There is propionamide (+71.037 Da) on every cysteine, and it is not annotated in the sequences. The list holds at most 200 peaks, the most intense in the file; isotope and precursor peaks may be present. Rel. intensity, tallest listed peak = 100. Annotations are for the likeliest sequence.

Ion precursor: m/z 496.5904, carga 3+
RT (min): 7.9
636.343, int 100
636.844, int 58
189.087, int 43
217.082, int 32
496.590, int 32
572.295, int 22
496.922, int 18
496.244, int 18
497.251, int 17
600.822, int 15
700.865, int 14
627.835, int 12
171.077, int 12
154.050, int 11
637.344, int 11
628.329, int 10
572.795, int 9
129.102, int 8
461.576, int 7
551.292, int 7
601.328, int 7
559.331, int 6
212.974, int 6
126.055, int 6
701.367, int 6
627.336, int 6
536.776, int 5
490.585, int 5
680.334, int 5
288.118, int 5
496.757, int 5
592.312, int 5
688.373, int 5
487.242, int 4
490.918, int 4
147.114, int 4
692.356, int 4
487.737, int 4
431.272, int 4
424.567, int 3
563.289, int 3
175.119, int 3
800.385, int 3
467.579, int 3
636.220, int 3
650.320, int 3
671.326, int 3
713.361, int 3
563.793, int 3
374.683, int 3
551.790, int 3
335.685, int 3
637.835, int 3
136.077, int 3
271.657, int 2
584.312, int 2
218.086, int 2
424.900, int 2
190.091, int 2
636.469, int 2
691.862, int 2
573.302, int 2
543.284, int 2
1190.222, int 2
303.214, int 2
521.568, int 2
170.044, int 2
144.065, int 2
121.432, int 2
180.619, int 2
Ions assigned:
  147.114 y_1 +K
  303.214 y_2 +R
  431.272 y_3 +Q
  559.331 y_4 +Q
  688.373 y_5 +E
  551.292 y_8^2 +RQE
  600.822 y_9^2 +V
  636.343 y_10^2 +A
  424.567 y_10^3
  700.865 y_11^2 +E
  467.579 y_11^3
  217.082 b_2 +SE
  288.118 b_3 +A
  543.284 b_5 +VR
  800.385 b_7 +QE
  671.326 b_11^2
  129.102 y_1-18
  271.657 y_4-17^2
  335.685 y_5-18^2
  592.312 y_9-17^2
  627.336 y_10-18^2
  627.835 y_10-17^2
  691.862 y_11-18^2
  692.356 y_11-17^2
  189.087 a_2
  490.585 prec-18^3
  496.590 prec^3
  190.091 a_2 iso1
  218.086 b_2 iso1
  424.900 y_10^3 iso1
  490.918 prec-18^3 iso1
  496.922 prec^3 iso1
  551.790 y_8^2 iso1
  601.328 y_9^2 iso1
  636.844 y_10^2 iso1
  637.344 y_10^2 iso2
  701.367 y_11^2 iso1
Candidates:
1) SEAVRQEEQQRK (confidence 99%)
Mods: none
Formula: C59H102N22O23
Monoisotopic mass: 1486.7488 Da
Error: +0.4 ppm
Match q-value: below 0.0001
Neutral mass: 1486.749 Da

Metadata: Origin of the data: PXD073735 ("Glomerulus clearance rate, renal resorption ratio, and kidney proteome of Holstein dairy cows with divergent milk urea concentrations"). Sampled organism(s): Bos taurus. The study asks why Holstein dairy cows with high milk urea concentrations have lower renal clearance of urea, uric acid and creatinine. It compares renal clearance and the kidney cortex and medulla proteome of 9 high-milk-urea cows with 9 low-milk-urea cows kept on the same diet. Sample details: strain: German Holstein; material: kidney cortex and medulla; medium: total mixed ration, 15% crude protein. The enzyme used for digestion was trypsin. Measured on Q Exactive HF.